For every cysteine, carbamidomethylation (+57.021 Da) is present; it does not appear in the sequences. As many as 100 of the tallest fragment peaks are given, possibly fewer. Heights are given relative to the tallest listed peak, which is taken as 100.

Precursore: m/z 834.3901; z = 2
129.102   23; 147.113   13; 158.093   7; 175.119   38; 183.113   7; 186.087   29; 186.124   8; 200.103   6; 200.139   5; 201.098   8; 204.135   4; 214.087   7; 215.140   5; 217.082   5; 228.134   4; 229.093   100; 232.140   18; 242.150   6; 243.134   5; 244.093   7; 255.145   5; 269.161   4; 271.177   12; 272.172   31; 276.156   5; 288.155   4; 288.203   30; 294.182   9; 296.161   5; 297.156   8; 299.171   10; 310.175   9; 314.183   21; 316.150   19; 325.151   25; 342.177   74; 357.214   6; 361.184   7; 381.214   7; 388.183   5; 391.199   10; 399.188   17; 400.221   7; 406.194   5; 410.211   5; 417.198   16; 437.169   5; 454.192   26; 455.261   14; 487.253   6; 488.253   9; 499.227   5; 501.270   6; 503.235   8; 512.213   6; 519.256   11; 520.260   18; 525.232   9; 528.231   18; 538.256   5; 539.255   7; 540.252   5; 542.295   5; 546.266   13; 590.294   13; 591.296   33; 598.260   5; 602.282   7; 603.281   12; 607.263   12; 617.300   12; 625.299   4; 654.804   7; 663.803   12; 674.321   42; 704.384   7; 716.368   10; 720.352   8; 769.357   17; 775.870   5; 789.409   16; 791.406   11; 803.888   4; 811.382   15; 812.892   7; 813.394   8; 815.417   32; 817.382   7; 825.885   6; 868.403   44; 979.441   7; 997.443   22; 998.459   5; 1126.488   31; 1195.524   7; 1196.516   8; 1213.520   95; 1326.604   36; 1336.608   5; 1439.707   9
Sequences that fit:
1. [Carbamyl]-GQLLSEEGHGAGQEGR	confident, 99%
Modified residues: carbamylation on the N-terminus; Formula: C66H106N24O27; Mass error: -0.2 ppm; Backbone bonds with an ion: 13 of 15; Source protein: Nesprin-1 (SYNE1, Q8NF91); Residues: 2581-2596; Protein's organism: Homo sapiens; Neutral mass: 1666.766 Da
Assigned peaks: b2 (229.093), y12 (1213.520), b3 (342.177), y9 (868.403), y7 (674.321), y1 (175.119), y13 (1326.604), y11 (1126.488), internal GQ (186.087), b3-NH3 (325.151), y10 (997.443), a3 (314.183), y2 (232.140), y8 (811.382), b4 (455.261), y5 (546.266), y6 (617.300), y12^2 (607.263), y13^2 (663.803), y14^2 (720.352), a2 (201.098), y1-NH3 (158.093), y3 (361.184), y10-H2O (979.441), y13-H2O^2 (654.804), internal QL (242.150), prec-NH3^2 (825.885), b5 (542.295), y12-H2O^2 (598.260), internal SE (217.082), y8^2 (406.194), y10^2 (499.227), y15-NH3^2 (775.870)

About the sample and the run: The sample was prepared from Homo sapiens. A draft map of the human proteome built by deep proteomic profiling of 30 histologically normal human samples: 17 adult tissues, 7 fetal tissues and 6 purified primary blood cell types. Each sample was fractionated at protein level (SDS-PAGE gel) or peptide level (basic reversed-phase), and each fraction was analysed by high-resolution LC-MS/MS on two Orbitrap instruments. Recorded for this sample: clinical group: histologically normal; time: adult; material: monocytes; extract: basic reversed-phase peptide fractionation; method: basic reversed-phase fractionation, LTQ Orbitrap Elite; fraction: 12. Enzyme: trypsin. Fragmentation | HCD.